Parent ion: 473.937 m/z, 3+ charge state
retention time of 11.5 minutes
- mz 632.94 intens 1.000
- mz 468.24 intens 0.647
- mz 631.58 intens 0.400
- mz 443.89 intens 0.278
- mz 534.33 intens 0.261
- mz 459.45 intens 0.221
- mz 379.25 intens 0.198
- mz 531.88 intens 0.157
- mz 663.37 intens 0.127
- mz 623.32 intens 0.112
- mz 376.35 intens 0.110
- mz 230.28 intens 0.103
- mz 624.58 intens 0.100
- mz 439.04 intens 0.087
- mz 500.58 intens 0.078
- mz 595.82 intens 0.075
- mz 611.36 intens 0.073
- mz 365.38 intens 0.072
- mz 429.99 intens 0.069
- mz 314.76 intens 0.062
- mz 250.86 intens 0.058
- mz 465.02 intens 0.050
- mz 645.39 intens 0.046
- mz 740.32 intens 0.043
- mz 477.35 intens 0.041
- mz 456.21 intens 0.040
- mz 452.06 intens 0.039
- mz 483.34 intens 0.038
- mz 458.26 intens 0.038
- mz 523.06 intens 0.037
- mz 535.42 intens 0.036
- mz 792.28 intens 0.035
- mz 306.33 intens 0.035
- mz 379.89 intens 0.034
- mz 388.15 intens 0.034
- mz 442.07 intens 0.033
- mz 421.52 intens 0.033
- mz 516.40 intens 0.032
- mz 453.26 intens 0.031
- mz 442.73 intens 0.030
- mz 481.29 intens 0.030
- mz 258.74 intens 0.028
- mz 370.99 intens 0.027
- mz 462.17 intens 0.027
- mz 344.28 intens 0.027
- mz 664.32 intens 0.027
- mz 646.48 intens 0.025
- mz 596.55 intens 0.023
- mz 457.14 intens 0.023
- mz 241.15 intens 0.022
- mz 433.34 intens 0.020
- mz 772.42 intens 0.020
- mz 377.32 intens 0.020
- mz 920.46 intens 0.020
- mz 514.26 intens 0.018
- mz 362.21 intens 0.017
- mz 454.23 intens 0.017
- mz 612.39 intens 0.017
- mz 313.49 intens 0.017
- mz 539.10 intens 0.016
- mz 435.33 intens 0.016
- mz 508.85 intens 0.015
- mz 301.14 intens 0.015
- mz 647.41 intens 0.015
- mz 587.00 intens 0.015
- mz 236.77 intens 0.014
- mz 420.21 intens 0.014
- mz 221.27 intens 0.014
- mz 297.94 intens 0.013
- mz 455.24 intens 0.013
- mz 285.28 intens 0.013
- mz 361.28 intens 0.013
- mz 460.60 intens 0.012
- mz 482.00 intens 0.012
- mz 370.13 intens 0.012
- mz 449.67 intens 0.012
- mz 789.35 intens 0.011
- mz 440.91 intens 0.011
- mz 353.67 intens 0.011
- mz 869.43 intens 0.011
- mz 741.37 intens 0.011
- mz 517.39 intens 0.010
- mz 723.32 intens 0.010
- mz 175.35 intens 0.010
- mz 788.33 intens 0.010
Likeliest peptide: [TMT6plex]-NRQEEGTK[TMT6plex] (very strong)
Formula: C53[13C]8H104N16[15N]2O20
Calculated mass: 1418.7883 Da
Order not shown by the fragments: R2-Q3
Matched peaks: y(1) (376.35), y(2) (477.35), y(3) (534.33), y(4) (663.37), b(1) (344.28), b(3)(2+) (314.76), b(4)(2+) (379.25), b(5)(2+) (443.89), y(3)-H2O (516.40), y(4)-H2O (645.39), b(2)-NH3 (483.34), b(3)-NH3 (611.36), prec-H2O(3+) (468.24), y(1) 13C (377.32), y(3)-H2O 13C (517.39), y(3) 13C (535.42), b(3)-NH3 13C (612.39), y(4)-H2O 13C (646.48), y(4) 13C (664.32)

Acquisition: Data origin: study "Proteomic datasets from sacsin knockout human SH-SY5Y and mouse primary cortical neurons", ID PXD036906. Material from Mus musculus was analysed. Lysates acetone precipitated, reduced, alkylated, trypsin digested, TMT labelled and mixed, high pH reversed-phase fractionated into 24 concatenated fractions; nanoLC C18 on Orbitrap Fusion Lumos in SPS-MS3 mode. Protein cleavage by trypsin. Method used for fragmentation: CID. Low-resolution MS/MS; allow 0.5 m/z on fragment masses.